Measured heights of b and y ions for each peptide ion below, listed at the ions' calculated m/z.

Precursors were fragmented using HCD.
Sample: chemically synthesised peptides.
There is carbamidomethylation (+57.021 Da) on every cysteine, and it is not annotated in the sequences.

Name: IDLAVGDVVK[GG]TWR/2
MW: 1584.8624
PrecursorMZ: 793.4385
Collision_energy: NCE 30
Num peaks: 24
175.119 4 y1
229.118 16 b2
342.202 31 b3
361.198 4 y2
413.239 22 b4
462.246 10 y3
512.308 5 b5
537.788 2 y8^2
569.329 1 b6
587.322 5 y9^2
622.841 4 y10^2
679.383 3 y11^2
684.356 3 b7
704.384 15 y4
736.896 2 y12^2
783.425 2 b8
803.452 18 y5
902.521 14 y6
1017.548 15 y7
1074.569 100 y8
1173.637 41 y9
1244.675 14 y10
1357.759 2 y11
1472.786 1 y12

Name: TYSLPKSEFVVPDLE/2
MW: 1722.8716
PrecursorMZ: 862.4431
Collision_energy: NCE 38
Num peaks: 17
148.060 28 y1
261.145 67 y2
265.118 32 b2
352.150 26 b3
376.171 10 y3
465.234 3 b4
473.224 100 y4
562.287 9 b5
572.293 9 y5
671.361 2 y6
690.382 8 b6
777.414 4 b7
906.457 9 b8
1053.525 13 b9
1152.594 8 b10
1251.662 4 b11
1463.742 1 b13

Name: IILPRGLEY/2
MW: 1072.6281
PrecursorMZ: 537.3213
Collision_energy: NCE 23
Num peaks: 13
182.081 11 y1
227.175 72 b2
311.124 1 y2
340.259 17 b3
367.695 2 y6^2
424.237 24 y7^2
446.784 5 b8^2
480.779 2 y8^2
734.383 71 y6
763.519 4 b7
847.467 100 y7
892.561 13 b8
960.551 9 y8

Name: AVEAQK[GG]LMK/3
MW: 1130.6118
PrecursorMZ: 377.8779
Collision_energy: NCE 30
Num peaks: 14
147.113 100 y1
171.113 61 b2
278.153 84 y2
300.155 11 b3
371.198 8 b6^2
381.221 2 y5^2
391.237 50 y3
416.739 5 y6^2
499.251 2 b5
633.375 44 y4
741.389 3 b6
761.434 17 y5
832.471 28 y6
961.514 7 y7

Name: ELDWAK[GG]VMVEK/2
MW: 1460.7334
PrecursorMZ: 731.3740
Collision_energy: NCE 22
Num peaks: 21
147.113 26 y1
243.134 47 b2
276.155 35 y2
358.161 19 b3
375.224 30 y3
506.264 47 y4
544.240 17 b4
552.797 36 y8^2
605.333 44 y5
610.311 75 y9^2
615.277 15 b5
666.853 16 y10^2
847.471 64 y6
857.415 20 b6
918.508 100 y7
956.484 23 b7
1087.524 15 b8
1104.587 35 y8
1186.593 25 b9
1219.614 53 y9
1315.635 13 b10

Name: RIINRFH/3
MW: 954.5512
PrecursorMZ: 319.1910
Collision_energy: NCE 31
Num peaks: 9
156.077 100 y1
270.192 56 b2
287.148 6 y4^2
303.145 9 y2
327.214 57 b5^2
383.277 26 b3
497.319 29 b4
573.289 22 y4
686.373 14 y5

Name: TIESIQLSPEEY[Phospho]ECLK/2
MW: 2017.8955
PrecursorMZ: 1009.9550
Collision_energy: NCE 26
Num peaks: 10
215.139 7 b2
344.182 15 b3
431.214 8 b4
544.298 5 b5
672.356 15 b6
785.440 15 b7
872.472 5 b8
1147.438 79 y8
1234.470 100 y9
1347.554 26 y10

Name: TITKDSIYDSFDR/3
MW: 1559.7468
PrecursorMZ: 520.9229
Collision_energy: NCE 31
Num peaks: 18
175.119 31 y1
215.139 21 b2
219.111 3 y3^2
290.146 9 y2
401.672 4 y6^2
437.214 21 y3
524.246 76 y4
559.309 5 b5
623.291 7 y10^2
639.273 100 y5
646.341 21 b6
673.815 28 y11^2
730.357 2 y12^2
759.425 19 b7
802.337 66 y6
915.421 5 y7
1002.453 15 y8
1117.480 35 y9